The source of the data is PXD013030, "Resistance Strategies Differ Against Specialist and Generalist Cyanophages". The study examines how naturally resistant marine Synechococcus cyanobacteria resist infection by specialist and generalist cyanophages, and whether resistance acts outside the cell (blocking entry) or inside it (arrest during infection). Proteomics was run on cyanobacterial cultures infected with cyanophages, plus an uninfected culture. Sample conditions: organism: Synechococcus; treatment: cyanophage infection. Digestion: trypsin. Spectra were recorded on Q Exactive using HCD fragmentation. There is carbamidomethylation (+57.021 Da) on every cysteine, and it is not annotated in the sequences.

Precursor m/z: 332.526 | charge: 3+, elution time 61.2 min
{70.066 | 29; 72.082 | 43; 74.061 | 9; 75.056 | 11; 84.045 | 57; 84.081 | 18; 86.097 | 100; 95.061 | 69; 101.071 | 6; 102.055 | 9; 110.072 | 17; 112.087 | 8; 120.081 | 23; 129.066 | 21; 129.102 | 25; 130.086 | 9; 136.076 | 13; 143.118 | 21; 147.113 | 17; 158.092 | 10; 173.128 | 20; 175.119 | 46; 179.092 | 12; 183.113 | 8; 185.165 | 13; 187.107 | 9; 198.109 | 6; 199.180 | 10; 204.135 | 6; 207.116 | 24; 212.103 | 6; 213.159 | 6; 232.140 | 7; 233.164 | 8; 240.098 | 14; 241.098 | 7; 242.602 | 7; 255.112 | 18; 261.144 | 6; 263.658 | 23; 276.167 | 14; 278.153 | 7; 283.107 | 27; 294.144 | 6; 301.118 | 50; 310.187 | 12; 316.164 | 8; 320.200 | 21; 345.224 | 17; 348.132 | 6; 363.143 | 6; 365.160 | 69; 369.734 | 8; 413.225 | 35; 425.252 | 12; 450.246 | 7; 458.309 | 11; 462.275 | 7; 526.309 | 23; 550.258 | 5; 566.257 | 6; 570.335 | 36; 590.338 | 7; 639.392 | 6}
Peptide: EQVLLHTR
Est. probability: 0.99
PTMs: none | Matched intensity: 42% | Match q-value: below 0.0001 | Precursor neutral mass: 994.556 Da
Matched peaks:
ion	m/z
immonium L/I	86.097
immonium E-H2O	84.045
y1	175.119
immonium V	72.082
y3	413.225
y3++	207.116
y4	526.309
y4++	263.658
y5++	320.200
immonium H	110.072
y2	276.167
b2-H2O	240.098
y7-NH3++	425.252
y1-NH3	158.092
a1	102.055
immonium T	74.061
immonium R-NH3	112.087
y6++	369.734
immonium Q	101.071
y5	639.392
y3-H2O++	198.109